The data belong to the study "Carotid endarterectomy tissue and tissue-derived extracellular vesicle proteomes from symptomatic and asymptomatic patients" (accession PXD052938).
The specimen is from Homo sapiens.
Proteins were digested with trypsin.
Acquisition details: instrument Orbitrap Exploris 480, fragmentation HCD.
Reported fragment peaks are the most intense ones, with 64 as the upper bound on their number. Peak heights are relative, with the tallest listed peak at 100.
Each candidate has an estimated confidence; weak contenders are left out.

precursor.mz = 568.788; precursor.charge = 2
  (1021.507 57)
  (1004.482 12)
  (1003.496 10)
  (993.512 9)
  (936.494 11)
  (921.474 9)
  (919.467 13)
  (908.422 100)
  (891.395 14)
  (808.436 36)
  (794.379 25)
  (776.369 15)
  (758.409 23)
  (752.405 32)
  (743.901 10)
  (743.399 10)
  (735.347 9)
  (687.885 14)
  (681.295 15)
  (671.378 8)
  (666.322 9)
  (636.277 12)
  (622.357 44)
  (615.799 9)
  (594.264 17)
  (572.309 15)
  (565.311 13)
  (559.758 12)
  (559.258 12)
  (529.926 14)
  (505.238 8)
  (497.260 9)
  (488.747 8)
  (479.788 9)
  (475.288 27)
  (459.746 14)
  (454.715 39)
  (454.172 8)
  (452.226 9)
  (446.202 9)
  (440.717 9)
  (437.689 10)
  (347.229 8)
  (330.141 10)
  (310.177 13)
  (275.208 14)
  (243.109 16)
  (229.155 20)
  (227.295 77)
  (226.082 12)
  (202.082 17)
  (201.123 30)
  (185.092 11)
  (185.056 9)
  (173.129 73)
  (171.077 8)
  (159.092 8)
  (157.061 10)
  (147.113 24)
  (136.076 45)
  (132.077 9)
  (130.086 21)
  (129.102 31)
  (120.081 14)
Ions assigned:
- 229.155: y2 +LP
- 243.109: b2 +NQ
- 594.264: b5 +DVH
- 681.295: b6 +S
- 794.379: b7 +I
- 908.422: b8 +N
- 454.715: b8++
- 1021.507: b9 +L
- 226.082: b2-NH3
- 776.369: b7-H2O
- 891.395: b8-NH3
- 446.202: b8-NH3++
- 1003.496: b9-H2O
- 1004.482: b9-NH3
- 330.141: a3
- 993.512: a9
- 452.226: internal HSIN
Assignment: NQDVHSINLP
Match confidence: very strong, 99%
Modifications: none; Monoisotopic mass: 1135.5622 Da; Cleavages seen: 6 of 9; Protein match: Apolipoprotein B-100 (APOB, P04114); Position in protein: 2063-2072; Taxon: Homo sapiens; Neutral mass: 1135.561 Da